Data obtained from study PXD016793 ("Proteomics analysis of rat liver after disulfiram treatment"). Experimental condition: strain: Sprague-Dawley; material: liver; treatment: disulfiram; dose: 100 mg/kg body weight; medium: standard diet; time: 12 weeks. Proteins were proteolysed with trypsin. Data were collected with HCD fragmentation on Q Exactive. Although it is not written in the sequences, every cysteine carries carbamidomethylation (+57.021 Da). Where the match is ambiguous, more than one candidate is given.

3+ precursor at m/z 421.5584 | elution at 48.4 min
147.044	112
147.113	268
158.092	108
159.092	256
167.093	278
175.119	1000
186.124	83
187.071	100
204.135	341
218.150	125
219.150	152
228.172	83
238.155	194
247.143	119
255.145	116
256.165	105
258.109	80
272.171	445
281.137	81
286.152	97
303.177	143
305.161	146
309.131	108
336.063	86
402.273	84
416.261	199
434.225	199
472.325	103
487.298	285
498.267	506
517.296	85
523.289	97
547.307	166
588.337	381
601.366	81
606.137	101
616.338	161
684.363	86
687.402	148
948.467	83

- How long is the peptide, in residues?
  It has 10 residues.

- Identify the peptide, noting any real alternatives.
  KWTYHLTEGK
Assignment confidence: good

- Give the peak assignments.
  147.113: y_1, 158.092: b_2++, 159.092: imm(W), 167.093: y_3++, 186.124: y_2-H2O, 204.135: y_2, 434.225: y_4, 547.307: y_5, 684.363: y_6, 948.467: y_8